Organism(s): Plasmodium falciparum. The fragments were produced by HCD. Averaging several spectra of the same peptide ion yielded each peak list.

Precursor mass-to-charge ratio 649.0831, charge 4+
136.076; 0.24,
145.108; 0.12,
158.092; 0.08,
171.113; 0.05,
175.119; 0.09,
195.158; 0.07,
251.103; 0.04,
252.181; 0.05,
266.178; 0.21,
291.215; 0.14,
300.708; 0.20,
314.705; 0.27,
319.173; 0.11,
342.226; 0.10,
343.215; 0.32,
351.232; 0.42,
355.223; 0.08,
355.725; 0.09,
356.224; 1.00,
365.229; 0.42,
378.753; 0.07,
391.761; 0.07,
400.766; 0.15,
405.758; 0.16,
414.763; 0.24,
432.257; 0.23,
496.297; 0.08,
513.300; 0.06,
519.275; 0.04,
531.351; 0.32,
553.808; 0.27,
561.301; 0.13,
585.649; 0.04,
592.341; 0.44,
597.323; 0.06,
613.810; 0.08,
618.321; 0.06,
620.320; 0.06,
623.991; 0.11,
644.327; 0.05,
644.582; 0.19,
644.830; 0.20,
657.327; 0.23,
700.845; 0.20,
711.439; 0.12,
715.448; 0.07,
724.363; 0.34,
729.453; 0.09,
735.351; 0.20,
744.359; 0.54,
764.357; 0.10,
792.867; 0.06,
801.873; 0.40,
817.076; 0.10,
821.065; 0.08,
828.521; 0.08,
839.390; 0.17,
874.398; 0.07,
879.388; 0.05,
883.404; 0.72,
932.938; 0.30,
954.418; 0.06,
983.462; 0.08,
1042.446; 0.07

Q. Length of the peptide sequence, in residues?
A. Length: 19 residues.

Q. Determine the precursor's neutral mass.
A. Using (m/z − 1.00728) × 4, the mass is 2592.303 Da.

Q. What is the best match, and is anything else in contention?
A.
1. (itraq4)-K(itraq4)NPTVYDSSSK(itraq4)DDYEISGR 0.99

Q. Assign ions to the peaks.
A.
immonium Y 136.076
whole tag 145.108
y(1)-NH3 158.092
y(1) 175.119
b(2) 2+ 266.178
b(3) 2+ 314.705
y(3) 319.173
b(4)-H2O 2+ 356.224
b(4) 2+ 365.229
b(5)-H2O 2+ 405.758
b(5) 2+ 414.763
y(4) 432.257
b(6) 2+ 496.297
b(2) 531.351
b(7) 2+ 553.808
y(5) 561.301
b(12) 3+ 585.649
b(8) 2+ 597.323
y(9) 2+ 613.810
b(13) 3+ 623.991
precursor-H2O 4+ 644.582
precursor-NH3 4+ 644.830
y(10) 2+ 657.327
y(11) 2+ 700.845
b(4)-H2O 711.439
y(6) 724.363
b(4) 729.453
y(12)-H2O 2+ 735.351
y(12) 2+ 744.359
y(13)-H2O 2+ 792.867
y(13) 2+ 801.873
b(5) 828.521
y(7) 839.390
y(14)-H2O 2+ 874.398
y(14) 2+ 883.404
y(15) 2+ 932.938
y(8) 954.418
y(16) 2+ 983.462

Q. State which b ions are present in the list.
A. b2, b3, b4, b5, b6, b7, b8, b12 and b13.

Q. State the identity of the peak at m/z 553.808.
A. m/z 553.808 is identified as b(7) 2+, representing the first 7 residues (KNPTVYD), charge 2+.

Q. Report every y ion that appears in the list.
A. y1, y3, y4, y5, y6, y7, y8, y9, y10, y11, y12, y13, y14, y15 and y16.